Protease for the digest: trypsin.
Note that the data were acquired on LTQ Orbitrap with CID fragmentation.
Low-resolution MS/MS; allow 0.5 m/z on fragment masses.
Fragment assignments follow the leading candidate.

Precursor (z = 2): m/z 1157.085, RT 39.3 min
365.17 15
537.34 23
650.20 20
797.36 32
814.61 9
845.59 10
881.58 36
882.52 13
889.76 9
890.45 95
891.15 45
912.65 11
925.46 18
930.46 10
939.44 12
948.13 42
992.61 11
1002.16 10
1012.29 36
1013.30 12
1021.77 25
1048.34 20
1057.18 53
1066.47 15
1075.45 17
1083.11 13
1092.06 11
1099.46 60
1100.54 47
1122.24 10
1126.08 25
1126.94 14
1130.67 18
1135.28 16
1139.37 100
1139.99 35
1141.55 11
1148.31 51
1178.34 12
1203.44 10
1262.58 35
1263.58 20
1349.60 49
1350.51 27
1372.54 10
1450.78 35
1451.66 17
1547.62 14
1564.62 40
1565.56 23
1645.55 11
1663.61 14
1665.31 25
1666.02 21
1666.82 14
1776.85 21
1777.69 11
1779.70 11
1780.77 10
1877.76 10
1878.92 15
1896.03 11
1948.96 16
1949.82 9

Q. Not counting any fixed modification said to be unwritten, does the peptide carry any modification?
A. No modifications to list.

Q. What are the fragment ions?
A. y3 = 365.17, y5 = 537.34, y6 = 650.20, y7 = 797.36, y8 = 925.46, y9 = 1012.29, y10 = 1099.46, y11 = 1262.58, y12 = 1349.60, y13 = 1450.78, y14 = 1564.62, y16 = 1779.70, y16²⁺ = 890.45, y17²⁺ = 948.13, y18²⁺ = 1021.77, y19²⁺ = 1057.18, b15 = 1663.61, b16 = 1776.85, b17 = 1877.76, b18 = 1948.96, y14-NH3 = 1547.62, y16-H2O²⁺ = 881.58, b15-H2O = 1645.55, parent-H2O²⁺ = 1148.31, y9 isotope = 1013.30, y10 isotope = 1100.54, y11 isotope = 1263.58, y12 isotope = 1350.51, y13 isotope = 1451.66, y14 isotope = 1565.56, b16 isotope = 1777.69, y16 isotope = 1780.77, b18 isotope = 1949.82

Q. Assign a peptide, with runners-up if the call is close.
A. LSAFDNTNTSYSSKFLTAAFK (very strong, 99%)

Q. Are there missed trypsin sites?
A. 1, C-terminal to K14.

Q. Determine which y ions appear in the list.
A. y3, y5, y6, y7, y8, y9, y10, y11, y12, y13, y14, y16, y17, y18 and y19.

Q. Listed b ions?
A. b15, b16, b17 and b18.